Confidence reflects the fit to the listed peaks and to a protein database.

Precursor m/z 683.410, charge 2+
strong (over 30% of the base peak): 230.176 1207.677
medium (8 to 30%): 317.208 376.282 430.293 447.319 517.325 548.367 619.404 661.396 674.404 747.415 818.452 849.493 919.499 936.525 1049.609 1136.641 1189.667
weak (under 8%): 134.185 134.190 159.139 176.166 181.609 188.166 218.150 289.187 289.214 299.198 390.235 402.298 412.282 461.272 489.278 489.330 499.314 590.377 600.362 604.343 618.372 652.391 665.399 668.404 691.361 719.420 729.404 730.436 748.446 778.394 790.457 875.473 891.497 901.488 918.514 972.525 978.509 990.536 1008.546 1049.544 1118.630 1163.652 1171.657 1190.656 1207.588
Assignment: (+229.16)-SLSTEATAK(+229.16)
P(correct): 0.99
Close rivals: none
Intensity explained: 54%
Bonds covered: 8 of 8
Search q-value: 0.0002
Protein match: Small ribosomal subunit protein uS15 (rpsO, Q8X9M2)
Protein's organism: Escherichia coli
Neutral mass: 1364.805 Da
Residues whose order the peaks leave open: none
Peak labels:
376.282: y1
447.319: y2
548.367: y3
619.404: y4
748.446: y5
849.493: y6
936.525: y7
1049.609: y8
317.208: b1
430.293: b2
517.325: b3
618.372: b4
747.415: b5
818.452: b6
919.499: b7
990.536: b8
730.436: y5-H2O
918.514: y7-H2O
412.282: b2-H2O
499.314: b3-H2O
600.362: b4-H2O
729.404: b5-H2O
901.488: b7-H2O
972.525: b8-H2O
289.214: a1
402.298: a2
489.330: a3
590.377: a4
719.420: a5
790.457: a6
674.404: parent-H2O²⁺

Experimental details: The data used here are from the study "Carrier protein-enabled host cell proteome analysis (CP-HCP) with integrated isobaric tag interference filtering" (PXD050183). The analysed material came from Escherichia coli. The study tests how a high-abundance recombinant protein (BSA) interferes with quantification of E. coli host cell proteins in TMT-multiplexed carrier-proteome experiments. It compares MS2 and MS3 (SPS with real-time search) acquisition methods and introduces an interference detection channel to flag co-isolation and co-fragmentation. Experimental condition: strain: DH5-alpha; material: cell lysate digest; medium: LB broth. Digestion protease: trypsin. The fragmentation method was HCD, and the measurements were made on Orbitrap Fusion.